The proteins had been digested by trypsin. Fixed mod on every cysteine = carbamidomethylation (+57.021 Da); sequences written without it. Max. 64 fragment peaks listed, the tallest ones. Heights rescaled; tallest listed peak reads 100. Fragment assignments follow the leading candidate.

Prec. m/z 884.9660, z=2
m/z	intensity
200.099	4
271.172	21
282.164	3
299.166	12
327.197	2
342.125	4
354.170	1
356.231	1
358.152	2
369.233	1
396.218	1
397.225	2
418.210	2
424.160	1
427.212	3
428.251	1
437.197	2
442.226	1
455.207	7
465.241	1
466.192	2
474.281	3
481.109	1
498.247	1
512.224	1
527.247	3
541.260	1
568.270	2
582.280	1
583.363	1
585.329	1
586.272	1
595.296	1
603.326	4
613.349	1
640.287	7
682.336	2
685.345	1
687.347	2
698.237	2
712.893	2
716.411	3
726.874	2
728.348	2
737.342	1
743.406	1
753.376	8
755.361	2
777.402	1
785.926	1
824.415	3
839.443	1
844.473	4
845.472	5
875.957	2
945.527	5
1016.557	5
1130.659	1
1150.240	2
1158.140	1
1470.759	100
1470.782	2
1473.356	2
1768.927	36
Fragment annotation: y(13) at 1470.76 | parent at 1768.93 | a(4) at 271.17 | b(4) at 299.17 | b(8) at 753.38 | internal-PDEL at 455.21 | b(7) at 640.29 | y(8) at 945.53 | y(9) at 1016.56 | internal-PDE at 342.13 | y(5) at 603.33 | y(7) at 844.47 | b(3) at 200.10 | y(4) at 474.28 | b(9) at 824.42 | y(6) at 716.41 | parent-H2O 2+ at 875.96 | y(12) 2+ at 687.35 | y(13)-H2O 2+ at 726.87 | b(5) at 396.22 | y(5)-H2O at 585.33
Rank 1: AAGVPDELATQLEDVLK
ID confidence: 99%
Chemical formula: C77H129N19O28
Precursor mass error: -4.5 ppm
Matched intensity: 76%